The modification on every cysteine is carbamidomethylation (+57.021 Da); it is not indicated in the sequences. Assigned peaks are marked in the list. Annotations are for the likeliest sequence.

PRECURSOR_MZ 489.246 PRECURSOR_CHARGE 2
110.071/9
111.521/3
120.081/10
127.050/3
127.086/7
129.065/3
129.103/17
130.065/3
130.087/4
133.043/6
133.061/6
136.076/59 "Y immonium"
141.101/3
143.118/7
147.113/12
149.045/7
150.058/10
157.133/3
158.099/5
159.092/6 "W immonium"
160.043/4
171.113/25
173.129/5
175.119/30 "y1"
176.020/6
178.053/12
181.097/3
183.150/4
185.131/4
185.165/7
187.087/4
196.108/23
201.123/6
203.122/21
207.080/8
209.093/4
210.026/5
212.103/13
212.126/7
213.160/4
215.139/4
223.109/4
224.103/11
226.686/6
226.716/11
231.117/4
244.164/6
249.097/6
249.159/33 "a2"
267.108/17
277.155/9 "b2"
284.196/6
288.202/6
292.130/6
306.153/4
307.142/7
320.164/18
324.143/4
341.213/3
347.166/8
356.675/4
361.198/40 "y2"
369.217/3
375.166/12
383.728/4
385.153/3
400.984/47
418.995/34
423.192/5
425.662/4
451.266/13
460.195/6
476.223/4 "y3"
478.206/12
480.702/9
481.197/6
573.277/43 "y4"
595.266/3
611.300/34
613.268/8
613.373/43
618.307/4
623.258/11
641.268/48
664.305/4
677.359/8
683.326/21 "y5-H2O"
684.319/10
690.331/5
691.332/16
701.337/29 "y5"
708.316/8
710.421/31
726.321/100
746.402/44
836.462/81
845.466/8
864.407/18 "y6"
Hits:
1. LYQPDWR - 99%
PTMs: none | Chemical formula: C46H64N12O12 | Theoretical neutral mass: 976.4767 Da | Explained intensity: 22% | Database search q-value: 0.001 | Measured neutral mass: 976.477 Da | Order not shown by the fragments: none

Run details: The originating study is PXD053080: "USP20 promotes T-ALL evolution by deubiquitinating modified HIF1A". The sample under study is from Homo sapiens. NP-40 lysis of USP20-Flag-overexpressing cells; anti-Flag or IgG immunoprecipitation with Protein A/G beads; tryptic digestion; nanoLC (EASY-nLC 1200, 25 cm C18, 90 min gradient) on an Orbitrap Exploris 480 with DDA HCD; MaxQuant search. Recorded for this sample: material: cell lysate immunoprecipitate; genotype: USP20-Flag overexpression; treatment: anti-Flag (USP20-Flag) pull-down. The enzyme used for digestion was trypsin. MS instrument: Orbitrap Exploris 480. Multiply charged fragments may be listed at their singly charged m/z, since the data were charge-deconvoluted.